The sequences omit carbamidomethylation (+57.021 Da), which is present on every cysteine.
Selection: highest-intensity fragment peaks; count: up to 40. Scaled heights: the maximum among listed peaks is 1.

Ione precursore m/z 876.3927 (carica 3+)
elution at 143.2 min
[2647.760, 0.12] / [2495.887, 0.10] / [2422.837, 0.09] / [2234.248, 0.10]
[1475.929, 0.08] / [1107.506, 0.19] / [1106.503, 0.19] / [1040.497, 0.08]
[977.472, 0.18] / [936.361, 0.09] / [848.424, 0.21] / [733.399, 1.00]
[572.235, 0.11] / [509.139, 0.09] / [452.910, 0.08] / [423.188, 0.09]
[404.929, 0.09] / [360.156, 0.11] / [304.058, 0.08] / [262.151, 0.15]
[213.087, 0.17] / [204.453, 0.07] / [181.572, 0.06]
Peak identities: y2 (262.151), y6 (733.399), y7 (848.424), y8 (977.472), y9 (1106.503), b5-18 (572.235), int DP (213.087), int PDF (360.156), y9 isotope (1107.506)
Best match: EIESMVLNDPDFMEEDPNFLSR (0.60)
Observed mass: 2626.156 Da

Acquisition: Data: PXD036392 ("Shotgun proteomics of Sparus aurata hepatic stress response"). Species: Sparus aurata. The enzyme used for digestion was trypsin. Acquired on Q Exactive.